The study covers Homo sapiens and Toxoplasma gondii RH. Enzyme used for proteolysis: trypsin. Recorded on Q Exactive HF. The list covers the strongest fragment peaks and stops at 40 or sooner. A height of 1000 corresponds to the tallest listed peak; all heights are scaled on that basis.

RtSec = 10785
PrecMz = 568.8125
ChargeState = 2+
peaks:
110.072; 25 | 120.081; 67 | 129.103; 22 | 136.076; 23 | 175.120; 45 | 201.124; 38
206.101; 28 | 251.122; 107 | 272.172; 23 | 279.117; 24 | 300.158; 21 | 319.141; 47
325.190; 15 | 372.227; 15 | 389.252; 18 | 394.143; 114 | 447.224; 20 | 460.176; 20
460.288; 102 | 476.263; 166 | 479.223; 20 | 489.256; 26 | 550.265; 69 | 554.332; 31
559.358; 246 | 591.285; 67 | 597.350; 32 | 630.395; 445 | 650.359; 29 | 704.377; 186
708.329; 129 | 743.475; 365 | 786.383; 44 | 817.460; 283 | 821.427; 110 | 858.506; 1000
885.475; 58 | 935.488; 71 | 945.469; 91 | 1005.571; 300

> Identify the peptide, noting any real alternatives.
MFDLAVATLR (99%)

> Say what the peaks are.
120.081 [immonium F], 175.120 [y(1)], 251.122 [a(2)], 279.117 [b(2)], 300.158 [internal DLA], 372.227 [y(3)-NH3], 389.252 [y(3)], 394.143 [b(3)], 447.224 [internal FDLA], 460.288 [y(4)], 559.358 [y(5)], 630.395 [y(6)], 743.475 [y(7)], 858.506 [y(8)], 1005.571 [y(9)]

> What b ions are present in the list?
b2 and b3.